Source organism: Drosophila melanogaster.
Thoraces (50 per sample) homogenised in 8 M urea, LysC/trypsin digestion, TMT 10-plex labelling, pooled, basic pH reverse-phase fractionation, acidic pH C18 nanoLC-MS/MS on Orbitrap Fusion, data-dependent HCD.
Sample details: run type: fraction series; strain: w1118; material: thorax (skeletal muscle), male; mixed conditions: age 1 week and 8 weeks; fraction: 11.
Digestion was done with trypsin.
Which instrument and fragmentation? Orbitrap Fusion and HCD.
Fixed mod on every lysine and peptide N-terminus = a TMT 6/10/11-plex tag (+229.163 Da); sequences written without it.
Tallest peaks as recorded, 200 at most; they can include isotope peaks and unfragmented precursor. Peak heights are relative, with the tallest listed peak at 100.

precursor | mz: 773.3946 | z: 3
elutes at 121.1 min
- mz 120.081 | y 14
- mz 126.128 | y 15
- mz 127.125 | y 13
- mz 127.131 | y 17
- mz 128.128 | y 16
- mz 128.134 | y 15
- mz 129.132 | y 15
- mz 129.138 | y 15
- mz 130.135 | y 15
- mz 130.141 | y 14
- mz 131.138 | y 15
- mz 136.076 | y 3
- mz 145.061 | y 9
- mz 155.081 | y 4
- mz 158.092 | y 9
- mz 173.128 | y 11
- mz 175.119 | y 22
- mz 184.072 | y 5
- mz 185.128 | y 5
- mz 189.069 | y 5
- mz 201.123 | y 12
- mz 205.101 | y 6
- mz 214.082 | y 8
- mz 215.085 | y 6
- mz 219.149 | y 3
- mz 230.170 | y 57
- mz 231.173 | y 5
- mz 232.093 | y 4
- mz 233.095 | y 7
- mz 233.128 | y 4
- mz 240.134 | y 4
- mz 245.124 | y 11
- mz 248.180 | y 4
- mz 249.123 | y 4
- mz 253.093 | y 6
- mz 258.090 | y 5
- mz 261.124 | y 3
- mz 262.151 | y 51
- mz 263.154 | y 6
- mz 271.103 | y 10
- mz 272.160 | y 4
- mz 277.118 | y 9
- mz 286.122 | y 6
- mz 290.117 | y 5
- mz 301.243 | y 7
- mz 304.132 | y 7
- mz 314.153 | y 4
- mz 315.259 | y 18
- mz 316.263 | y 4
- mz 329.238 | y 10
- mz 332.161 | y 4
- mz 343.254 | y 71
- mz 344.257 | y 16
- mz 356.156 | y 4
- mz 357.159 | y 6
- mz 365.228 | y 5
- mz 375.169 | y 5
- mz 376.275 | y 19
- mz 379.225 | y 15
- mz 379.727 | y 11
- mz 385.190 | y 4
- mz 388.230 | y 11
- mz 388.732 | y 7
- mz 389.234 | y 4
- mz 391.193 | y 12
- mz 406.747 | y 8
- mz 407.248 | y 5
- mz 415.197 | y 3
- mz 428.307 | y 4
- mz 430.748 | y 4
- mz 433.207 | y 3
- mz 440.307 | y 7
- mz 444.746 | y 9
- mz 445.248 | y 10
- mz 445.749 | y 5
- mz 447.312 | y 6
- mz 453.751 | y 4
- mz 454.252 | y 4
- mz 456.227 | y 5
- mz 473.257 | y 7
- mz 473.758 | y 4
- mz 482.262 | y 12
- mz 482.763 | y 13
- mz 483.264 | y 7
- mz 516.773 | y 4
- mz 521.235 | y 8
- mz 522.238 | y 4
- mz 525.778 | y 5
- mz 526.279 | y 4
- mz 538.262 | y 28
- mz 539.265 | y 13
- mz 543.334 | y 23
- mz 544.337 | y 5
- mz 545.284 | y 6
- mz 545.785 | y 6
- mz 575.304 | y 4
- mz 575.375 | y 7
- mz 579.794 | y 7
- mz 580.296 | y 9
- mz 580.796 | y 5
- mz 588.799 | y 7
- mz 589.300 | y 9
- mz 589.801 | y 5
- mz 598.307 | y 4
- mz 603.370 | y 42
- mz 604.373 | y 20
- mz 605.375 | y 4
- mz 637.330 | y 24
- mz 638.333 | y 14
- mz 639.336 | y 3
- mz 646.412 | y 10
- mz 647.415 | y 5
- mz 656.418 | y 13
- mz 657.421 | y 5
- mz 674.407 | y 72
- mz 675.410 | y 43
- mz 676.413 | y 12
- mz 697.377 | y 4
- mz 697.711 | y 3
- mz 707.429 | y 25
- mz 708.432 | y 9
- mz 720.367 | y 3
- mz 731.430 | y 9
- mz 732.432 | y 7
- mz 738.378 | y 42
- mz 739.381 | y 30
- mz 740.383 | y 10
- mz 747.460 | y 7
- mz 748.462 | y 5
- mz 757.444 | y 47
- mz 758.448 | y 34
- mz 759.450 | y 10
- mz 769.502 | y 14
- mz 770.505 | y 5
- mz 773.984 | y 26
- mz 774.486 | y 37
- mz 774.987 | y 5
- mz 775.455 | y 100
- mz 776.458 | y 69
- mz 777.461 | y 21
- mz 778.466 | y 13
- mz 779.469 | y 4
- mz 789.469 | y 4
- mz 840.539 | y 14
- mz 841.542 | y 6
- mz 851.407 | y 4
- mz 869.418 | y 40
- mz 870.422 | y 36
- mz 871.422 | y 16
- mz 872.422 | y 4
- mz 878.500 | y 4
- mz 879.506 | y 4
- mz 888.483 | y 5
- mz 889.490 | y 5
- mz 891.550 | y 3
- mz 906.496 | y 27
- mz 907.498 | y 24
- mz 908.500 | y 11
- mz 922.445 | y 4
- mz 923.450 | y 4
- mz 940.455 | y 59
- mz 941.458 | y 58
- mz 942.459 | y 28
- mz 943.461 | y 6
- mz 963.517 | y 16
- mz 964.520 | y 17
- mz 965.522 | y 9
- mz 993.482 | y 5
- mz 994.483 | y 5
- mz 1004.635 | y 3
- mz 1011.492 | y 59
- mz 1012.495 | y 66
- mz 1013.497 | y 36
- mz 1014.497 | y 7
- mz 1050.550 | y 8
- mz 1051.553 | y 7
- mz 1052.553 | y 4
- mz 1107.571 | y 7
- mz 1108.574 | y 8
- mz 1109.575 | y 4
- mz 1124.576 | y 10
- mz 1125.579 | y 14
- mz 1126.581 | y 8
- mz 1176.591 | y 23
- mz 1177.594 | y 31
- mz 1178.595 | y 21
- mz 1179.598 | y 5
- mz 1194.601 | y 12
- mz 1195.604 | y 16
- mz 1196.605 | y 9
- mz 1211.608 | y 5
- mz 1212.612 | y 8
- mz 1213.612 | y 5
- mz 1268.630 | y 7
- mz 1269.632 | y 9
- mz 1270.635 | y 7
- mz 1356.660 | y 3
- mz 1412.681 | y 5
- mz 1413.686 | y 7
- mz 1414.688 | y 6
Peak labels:
| m/z | ion |
|---|---|
| 175.12 | y1 |
| 262.15 | y2 |
| 391.19 | y3 |
| 538.26 | y4 |
| 637.33 | y5 |
| 738.38 | y6 |
| 869.42 | y7 |
| 940.46 | y8 |
| 1011.49 | y9 |
| 1124.58 | y10 |
| 1211.61 | y11 |
| 1268.63 | y12 |
| 1412.68 | y14 |
| 343.25 | b1 |
| 440.31 | b2 |
| 603.37 | b3 |
| 674.41 | b4 |
| 775.46 | b5 |
| 906.50 | b6 |
| 963.52 | b7 |
| 1050.55 | b8 |
| 1107.57 | b9 |
| 1194.60 | b10 |
| 158.09 | y1-NH3 |
| 245.12 | y2-NH3 |
| 521.24 | y4-NH3 |
| 261.12 | y4-NH3++ |
| 720.37 | y6-H2O |
| 851.41 | y7-H2O |
| 922.45 | y8-H2O |
| 993.48 | y9-H2O |
| 757.44 | b5-H2O |
| 888.48 | b6-H2O |
| 1176.59 | b10-H2O |
| 315.26 | a1 |
| 575.38 | a3 |
| 646.41 | a4 |
| 747.46 | a5 |
| 878.50 | a6 |
| 145.06 | internal GS |
| 173.13 | internal SL-CO |
| 185.13 | internal LA |
| 189.07 | internal MG |
| 201.12 | internal SL |
| 205.10 | internal TM-CO |
| 214.08 | internal SGS-H2O |
| 215.09 | internal TM-H2O |
| 232.09 | internal SGS |
| 233.10 | internal TM |
| 249.12 | internal FE-CO |
| 272.16 | internal SLA |
| 277.12 | internal FE |
| 286.12 | internal ATM-H2O |
| 290.12 | internal TMG |
| 304.13 | internal ATM |
| 332.16 | internal PYA |
| 375.17 | internal AAMT |
| 433.21 | internal PYAT |
| 120.08 | imm. F |
| 136.08 | imm. Y |
| 230.17 | whole tag |
| 126.13 | reporter |
| 127.13 | reporter |
| 127.13 | reporter |
| 128.13 | reporter |
| 128.13 | reporter |
| 129.13 | reporter |
| 129.14 | reporter |
| 130.14 | reporter |
| 130.14 | reporter |
| 131.14 | reporter |
| 231.17 | whole tag 13C |
| 263.15 | y2 13C |
| 316.26 | a1 13C |
| 344.26 | b1 13C |
| 522.24 | y4-NH3 13C |
| 539.27 | y4 13C |
| 604.37 | b3 13C |
| 605.38 | b3 13C2 |
| 638.33 | y5 13C |
| 639.34 | y5 13C2 |
| 647.42 | a4 13C |
| 675.41 | b4 13C |
| 676.41 | b4 13C2 |
| 739.38 | y6 13C |
| 740.38 | y6 13C2 |
| 748.46 | a5 13C |
| 758.45 | b5-H2O 13C |
| 759.45 | b5-H2O 13C2 |
| 776.46 | b5 13C |
| 777.46 | b5 13C2 |
| 778.47 | b5 13C3 |
| 870.42 | y7 13C |
| 871.42 | y7 13C2 |
| 872.42 | y7 13C3 |
| 879.51 | a6 13C |
| 889.49 | b6-H2O 13C |
| 907.50 | b6 13C |
| 908.50 | b6 13C2 |
| 923.45 | y8-H2O 13C |
| 941.46 | y8 13C |
| 942.46 | y8 13C2 |
| 943.46 | y8 13C3 |
| 964.52 | b7 13C |
| 965.52 | b7 13C2 |
| 994.48 | y9-H2O 13C |
| 1012.50 | y9 13C |
| 1013.50 | y9 13C2 |
| 1014.50 | y9 13C3 |
| 1051.55 | b8 13C |
| 1052.55 | b8 13C2 |
| 1108.57 | b9 13C |
| 1109.58 | b9 13C2 |
| 1125.58 | y10 13C |
| 1126.58 | y10 13C2 |
| 1177.59 | b10-H2O 13C |
| 1178.60 | b10-H2O 13C2 |
| 1179.60 | b10-H2O 13C3 |
| 1195.60 | b10 13C |
| 1196.61 | b10 13C2 |
| 1269.63 | y12 13C |
| 1270.64 | y12 13C2 |
| 1413.69 | y14 13C |
| 1414.69 | y14 13C2 |
Call: LPYATMGSGSLAAMTVFESR (confidence 0.99)
Formula: C99[13C]4H165N24[15N]O31S2
Theoretical neutral mass: 2317.1649 Da
Intensity explained: 78%
Bonds covered: 19 of 19
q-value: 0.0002
From protein: Proteasome subunit beta (Prosbeta2, O17312)